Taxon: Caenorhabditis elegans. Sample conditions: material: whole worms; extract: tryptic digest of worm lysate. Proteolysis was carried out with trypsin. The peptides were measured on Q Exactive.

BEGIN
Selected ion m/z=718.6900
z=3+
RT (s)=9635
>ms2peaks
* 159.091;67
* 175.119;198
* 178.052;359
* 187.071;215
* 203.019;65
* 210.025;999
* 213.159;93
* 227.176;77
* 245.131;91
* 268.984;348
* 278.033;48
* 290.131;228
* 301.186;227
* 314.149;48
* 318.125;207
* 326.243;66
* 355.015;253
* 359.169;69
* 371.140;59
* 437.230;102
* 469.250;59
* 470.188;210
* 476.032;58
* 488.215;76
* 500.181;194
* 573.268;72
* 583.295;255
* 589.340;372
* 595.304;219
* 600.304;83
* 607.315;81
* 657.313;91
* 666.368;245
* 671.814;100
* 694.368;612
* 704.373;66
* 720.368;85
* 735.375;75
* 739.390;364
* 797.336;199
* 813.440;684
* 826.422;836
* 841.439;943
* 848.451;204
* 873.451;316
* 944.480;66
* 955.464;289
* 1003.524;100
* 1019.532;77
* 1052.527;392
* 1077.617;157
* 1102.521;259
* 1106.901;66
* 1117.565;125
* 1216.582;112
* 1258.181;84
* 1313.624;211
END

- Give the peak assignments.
  175.119: y1
245.131: internal FP
359.169: internal FPN
469.250: y3
488.215: internal PNFE
583.295: y4
595.304: b5
600.304: b10²⁺
657.313: y11²⁺
666.368: a6
694.368: b6
739.390: y6
813.440: a7
826.422: y7
841.439: b7
955.464: y8
1052.527: b9
1102.521: y9
1216.582: y10
1313.624: y11

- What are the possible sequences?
  RFGSFVFPNFESGVNFFR, 0.99

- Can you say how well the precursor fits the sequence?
  Error -0.1 ppm vs. calculated m/z 718.6900.

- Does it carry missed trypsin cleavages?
  1, on the C-terminal side of R1.